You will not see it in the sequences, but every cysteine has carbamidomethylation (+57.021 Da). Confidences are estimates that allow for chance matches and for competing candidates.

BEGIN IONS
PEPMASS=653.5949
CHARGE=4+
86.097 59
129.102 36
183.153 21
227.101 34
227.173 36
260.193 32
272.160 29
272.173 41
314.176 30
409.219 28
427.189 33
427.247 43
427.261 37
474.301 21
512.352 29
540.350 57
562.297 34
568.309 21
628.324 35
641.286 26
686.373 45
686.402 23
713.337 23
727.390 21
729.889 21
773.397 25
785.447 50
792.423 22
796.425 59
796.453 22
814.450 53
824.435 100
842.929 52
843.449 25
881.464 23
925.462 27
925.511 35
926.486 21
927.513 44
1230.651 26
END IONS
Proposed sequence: LKGDVDVSLPEVEGEMKVPDVDIK 90%
Modifications: none | Calculated mass: 2610.3462 Da | Share of listed intensity explained: 40% | Taxon: Homo sapiens | Order not shown by the fragments: L1-D6, S8-L9, P10-E11, V12-E13, G14-K17, P19-D20, V21-D22, I23-K24
Peak labels: 260.193 (y2), 474.301 (y4), 686.373 (y6), 785.447 (y7), 1230.651 (y11), 729.889 (y13^2), 842.929 (y15^2), 562.297 (y15^3), 628.324 (b6), 727.390 (b7), 927.513 (b9), 129.102 (y1-18), 796.425 (b8-18), 568.309 (b11-18^2), 86.097 (Imm-L/I)

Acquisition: This one is from Homo sapiens. Protein cleavage by trypsin. Source instrument: TripleTOF 5600.